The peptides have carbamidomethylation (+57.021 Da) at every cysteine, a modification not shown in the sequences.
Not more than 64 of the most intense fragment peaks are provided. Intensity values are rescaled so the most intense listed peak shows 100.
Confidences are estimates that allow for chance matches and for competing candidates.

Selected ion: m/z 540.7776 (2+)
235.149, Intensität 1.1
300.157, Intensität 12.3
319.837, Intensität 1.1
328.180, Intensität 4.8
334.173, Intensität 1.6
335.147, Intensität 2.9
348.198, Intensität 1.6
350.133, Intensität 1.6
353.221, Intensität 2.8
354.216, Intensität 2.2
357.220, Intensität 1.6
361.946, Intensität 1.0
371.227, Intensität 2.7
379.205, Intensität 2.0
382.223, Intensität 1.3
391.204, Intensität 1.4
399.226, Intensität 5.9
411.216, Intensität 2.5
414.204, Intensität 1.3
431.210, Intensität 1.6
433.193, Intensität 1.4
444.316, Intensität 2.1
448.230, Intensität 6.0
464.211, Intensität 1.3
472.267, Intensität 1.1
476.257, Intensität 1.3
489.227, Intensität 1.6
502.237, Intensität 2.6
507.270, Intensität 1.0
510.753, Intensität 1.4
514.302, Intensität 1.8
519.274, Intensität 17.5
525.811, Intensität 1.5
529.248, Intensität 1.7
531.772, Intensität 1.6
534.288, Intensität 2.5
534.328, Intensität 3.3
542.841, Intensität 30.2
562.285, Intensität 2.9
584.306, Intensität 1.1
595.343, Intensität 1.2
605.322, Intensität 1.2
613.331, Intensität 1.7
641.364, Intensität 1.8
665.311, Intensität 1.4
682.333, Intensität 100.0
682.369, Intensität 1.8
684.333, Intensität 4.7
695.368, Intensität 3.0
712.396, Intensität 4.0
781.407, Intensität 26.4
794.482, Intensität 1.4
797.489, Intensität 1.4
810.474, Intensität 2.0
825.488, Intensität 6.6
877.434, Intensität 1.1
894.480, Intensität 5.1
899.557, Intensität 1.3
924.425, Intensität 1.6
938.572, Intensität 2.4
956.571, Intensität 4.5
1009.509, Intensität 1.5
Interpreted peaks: 335.15 y2 | 448.23 y3 | 519.27 y4 | 682.33 y5 | 781.41 y6 | 391.20 y6^2+ | 894.48 y7 | 1009.51 y8 | 300.16 b3 | 399.23 b4 | 562.29 b5 | 431.21 y3-NH3 | 502.24 y4-NH3 | 665.31 y5-NH3 | 371.23 a4 | 534.29 a5 | 531.77 prec-H2O^2+ | 334.17 int(VYA)
Assignment: ADLVYAICR 99%
Modified residues: only the fixed ones | Theoretical neutral mass: 1079.5434 Da | Precursor mass error: -2.5 ppm | Share of listed intensity explained: 62% | Backbone bonds with an ion: 7 of 8 | Source protein: Methylenetetrahydrofolate reductase (CCNA_02224, A0A0H3C9A8) | Measured neutral mass: 1079.541 Da

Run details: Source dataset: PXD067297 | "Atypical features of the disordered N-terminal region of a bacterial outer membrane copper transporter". The sample was taken from Caulobacter vibrioides NA1000. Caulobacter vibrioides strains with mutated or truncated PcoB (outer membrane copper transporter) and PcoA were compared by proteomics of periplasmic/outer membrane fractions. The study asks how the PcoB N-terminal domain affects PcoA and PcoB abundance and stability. The digesting enzyme was trypsin. Recorded on timsTOF Pro.